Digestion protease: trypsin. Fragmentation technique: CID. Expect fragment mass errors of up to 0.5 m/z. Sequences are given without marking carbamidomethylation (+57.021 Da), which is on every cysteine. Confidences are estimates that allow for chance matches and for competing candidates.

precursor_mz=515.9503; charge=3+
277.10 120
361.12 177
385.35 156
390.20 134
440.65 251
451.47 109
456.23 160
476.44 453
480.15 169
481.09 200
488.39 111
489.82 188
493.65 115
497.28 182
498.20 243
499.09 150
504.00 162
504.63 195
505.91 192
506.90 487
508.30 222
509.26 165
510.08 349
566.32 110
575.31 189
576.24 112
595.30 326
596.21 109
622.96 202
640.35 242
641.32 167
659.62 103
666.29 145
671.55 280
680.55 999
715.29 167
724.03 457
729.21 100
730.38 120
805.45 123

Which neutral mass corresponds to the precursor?
(m/z − 1.00728) × 3 = 1544.829 Da.

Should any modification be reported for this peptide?
No, nothing to report.

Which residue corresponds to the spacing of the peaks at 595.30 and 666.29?
The peaks are 70.99 apart, matching alanine (A) with residue mass 71.04.

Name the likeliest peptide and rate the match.
VSDIRPVLASFEGR
ID confidence: confident, 99%

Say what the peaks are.
361.12 -> y3, 390.20 -> y7^2, 476.44 -> b9^2, 488.39 -> y9^2, 508.30 -> y4, 510.08 -> precursor-H2O^3, 566.32 -> y10^2, 595.30 -> y5, 596.21 -> y5 M+1, 622.96 -> y11^2, 666.29 -> y6, 680.55 -> y12^2, 724.03 -> y13^2

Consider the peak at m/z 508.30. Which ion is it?
The ion y4 accounts for m/z 508.30: the last 4 residues (FEGR), charge 1+.